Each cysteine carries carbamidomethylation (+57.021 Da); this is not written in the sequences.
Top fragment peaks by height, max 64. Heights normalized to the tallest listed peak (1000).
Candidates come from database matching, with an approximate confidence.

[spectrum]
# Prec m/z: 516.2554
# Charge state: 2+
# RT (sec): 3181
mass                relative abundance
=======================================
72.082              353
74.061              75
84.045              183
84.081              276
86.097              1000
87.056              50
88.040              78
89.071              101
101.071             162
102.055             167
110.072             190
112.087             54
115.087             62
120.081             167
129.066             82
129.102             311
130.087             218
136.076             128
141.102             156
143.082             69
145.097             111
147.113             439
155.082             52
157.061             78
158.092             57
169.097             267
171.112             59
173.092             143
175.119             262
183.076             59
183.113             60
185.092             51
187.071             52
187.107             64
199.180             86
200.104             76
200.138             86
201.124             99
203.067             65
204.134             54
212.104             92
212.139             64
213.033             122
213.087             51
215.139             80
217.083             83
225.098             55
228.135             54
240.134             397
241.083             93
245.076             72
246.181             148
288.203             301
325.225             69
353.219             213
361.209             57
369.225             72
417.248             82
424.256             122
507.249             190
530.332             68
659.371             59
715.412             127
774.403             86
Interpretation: QEDELEIR
Posterior probability: 99%
Other possibilities: n/a
PTMs: none | Elemental formula: C42H70N12O18 | Calculated monoisotopic mass: 1030.4931 Da | Intensity explained: 32% | Bond coverage: 6 of 7 | Source protein: Succinate--CoA ligase [ADP-forming] subunit beta, mitochondrial (suca-1, P53588) | Location: 267-274 | Protein's organism: Caenorhabditis elegans | Order taken from the database: Q1-E2
Ions assigned:
Imm-L/I: 86.097
y2: 288.203
y1: 175.119
precursor-18^2: 507.249
Imm-E-18: 84.045
Imm-E: 102.055
a1: 101.071
b2-17: 241.083
y6: 774.403
y3: 417.248
Imm-D: 88.040
y4: 530.332
y5: 659.371
y1-17: 158.092
Imm-R-17: 112.087

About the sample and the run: The study's record names Caenorhabditis elegans and Homo sapiens. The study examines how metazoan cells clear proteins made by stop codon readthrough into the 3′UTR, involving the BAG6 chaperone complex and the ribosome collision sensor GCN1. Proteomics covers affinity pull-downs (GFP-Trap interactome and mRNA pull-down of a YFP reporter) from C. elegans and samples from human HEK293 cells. Digestion protease: trypsin. The instrument was Q Exactive HF, and the fragmentation method was HCD.